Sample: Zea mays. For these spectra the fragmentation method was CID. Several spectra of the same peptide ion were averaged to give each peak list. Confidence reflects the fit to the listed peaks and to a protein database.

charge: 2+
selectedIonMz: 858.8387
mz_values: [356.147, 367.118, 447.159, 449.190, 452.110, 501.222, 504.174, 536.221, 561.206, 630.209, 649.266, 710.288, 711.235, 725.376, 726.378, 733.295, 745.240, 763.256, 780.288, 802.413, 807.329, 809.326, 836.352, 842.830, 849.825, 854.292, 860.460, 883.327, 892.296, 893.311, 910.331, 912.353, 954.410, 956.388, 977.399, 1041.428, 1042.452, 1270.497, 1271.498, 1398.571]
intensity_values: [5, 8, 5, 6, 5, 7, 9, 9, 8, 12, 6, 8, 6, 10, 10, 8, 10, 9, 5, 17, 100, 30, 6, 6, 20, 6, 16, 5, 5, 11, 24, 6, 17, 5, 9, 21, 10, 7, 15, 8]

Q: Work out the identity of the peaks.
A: 449.190 (y(3)) | 536.221 (y(4)) | 710.288 (y(6)) | 807.329 (y(7)) | 954.410 (y(8)) | 1041.428 (y(9)) | 1270.497 (y(12)) | 1398.571 (y(13)) | 447.159 (b(4)) | 504.174 (b(5)) | 561.206 (b(6)) | 763.256 (b(8)) | 910.331 (b(9)) | 745.240 (b(8)-H2O) | 892.296 (b(9)-H2O) | 893.311 (b(9)-NH3) | 849.825 (parent-H2O(2+))

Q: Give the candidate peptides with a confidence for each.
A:
1. GTC[+57.0215]QGGDSFPSSSC[+57.0215]NR | confident, 99%